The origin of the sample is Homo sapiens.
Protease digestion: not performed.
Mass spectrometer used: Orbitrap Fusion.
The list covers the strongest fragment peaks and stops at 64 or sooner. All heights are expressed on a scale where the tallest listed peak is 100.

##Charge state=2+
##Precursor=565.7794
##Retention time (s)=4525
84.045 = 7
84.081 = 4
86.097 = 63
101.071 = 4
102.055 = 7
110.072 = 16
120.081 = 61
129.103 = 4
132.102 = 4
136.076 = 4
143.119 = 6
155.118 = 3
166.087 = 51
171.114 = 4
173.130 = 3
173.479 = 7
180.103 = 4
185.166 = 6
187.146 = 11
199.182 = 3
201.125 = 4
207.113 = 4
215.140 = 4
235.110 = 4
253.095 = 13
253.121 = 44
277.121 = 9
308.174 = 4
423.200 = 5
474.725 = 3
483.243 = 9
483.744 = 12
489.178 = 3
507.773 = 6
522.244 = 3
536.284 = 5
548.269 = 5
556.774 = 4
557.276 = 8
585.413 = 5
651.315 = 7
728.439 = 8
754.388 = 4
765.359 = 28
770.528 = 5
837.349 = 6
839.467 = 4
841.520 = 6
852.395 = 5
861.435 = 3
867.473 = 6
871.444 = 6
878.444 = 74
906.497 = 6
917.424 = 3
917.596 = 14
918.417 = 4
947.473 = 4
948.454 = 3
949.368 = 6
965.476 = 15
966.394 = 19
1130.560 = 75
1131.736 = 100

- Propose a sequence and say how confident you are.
  GIHDLDNISF (99%)

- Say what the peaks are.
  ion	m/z
imm. L/I	86.097
imm. H	110.072
imm. F	120.081
a2	143.119
y1	166.087
b2	171.114
int IS-28	173.130
int IS	201.125
y2-18	235.110
int HD	253.095
y2	253.121
b3	308.174
b4	423.200
b9-17(2+)	474.725
b9(2+)	483.243
b5	536.284
parent-18(2+)	556.774
b6	651.315
b7	765.359
b8	878.444
b9-18	947.473
b9-17	948.454
b9	965.476
parent	1130.560

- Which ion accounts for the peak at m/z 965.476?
  The peak at m/z 965.476 belongs to b9, i.e. the first 9 residues (GIHDLDNIS), charge 1+.